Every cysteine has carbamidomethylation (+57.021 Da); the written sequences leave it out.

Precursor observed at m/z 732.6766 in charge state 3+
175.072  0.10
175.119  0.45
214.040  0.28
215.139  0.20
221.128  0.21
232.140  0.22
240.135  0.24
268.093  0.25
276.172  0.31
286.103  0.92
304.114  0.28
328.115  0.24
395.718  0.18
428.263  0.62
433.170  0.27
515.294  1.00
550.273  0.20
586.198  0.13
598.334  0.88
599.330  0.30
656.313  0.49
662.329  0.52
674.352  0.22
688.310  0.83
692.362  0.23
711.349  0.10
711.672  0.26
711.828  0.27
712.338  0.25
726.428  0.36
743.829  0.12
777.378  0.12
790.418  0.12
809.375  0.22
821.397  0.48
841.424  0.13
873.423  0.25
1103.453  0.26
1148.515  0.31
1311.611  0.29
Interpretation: no reliable match
Precursor neutral mass: 2195.008 Da

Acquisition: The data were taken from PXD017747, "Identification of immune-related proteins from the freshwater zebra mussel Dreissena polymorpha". The sample material stems from Dreissena polymorpha. The digest was prepared with trypsin. Tandem mass spectra were obtained on Q Exactive HF.